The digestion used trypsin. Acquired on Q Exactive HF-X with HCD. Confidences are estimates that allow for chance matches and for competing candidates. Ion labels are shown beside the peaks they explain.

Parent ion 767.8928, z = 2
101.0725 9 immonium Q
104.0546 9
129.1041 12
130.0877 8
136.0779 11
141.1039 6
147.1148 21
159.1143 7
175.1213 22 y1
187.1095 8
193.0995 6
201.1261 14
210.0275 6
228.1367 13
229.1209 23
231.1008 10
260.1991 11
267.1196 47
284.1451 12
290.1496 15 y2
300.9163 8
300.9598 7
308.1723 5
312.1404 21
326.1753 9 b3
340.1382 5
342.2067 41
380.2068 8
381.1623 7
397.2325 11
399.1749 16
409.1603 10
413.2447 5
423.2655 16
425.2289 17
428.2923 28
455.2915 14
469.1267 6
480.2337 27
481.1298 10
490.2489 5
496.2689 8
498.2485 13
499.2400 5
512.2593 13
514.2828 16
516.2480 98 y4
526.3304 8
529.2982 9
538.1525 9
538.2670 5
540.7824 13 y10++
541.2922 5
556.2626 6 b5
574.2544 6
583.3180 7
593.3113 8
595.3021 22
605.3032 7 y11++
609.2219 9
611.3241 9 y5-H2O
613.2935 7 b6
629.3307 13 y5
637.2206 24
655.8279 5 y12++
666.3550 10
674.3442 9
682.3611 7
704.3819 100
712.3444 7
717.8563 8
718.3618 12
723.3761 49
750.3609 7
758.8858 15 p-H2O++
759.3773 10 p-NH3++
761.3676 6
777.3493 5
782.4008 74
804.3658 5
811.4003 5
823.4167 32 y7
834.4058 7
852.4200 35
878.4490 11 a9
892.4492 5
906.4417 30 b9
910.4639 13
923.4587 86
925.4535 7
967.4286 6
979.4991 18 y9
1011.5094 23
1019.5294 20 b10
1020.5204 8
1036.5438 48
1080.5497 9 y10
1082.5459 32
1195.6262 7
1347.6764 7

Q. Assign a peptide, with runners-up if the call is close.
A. {"(pyro)-QITETGVGHIPEDR": "fairly confident, 90%"}